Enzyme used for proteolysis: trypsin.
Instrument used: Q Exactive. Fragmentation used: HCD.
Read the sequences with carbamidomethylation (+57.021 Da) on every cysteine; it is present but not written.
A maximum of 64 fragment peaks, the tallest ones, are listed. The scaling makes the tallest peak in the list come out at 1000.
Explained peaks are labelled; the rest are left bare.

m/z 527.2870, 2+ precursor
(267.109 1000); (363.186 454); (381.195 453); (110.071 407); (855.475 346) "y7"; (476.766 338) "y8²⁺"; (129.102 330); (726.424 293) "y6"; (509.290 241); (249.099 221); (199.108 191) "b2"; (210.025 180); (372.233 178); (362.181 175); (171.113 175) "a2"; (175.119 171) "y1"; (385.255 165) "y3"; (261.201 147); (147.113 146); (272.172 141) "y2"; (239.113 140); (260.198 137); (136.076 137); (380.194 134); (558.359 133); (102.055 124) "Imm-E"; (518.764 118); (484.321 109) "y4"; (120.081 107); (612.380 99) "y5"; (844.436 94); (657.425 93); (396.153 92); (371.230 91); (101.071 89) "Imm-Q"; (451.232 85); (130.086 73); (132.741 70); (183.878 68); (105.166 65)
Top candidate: TPENQVLPR
Probability: 0.99
Alternatives: none
Theoretical neutral mass: 1052.5615 Da
Mass error: -1.9 ppm
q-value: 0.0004
Measured neutral mass: 1052.559 Da
Order not fixed by the main ion series: none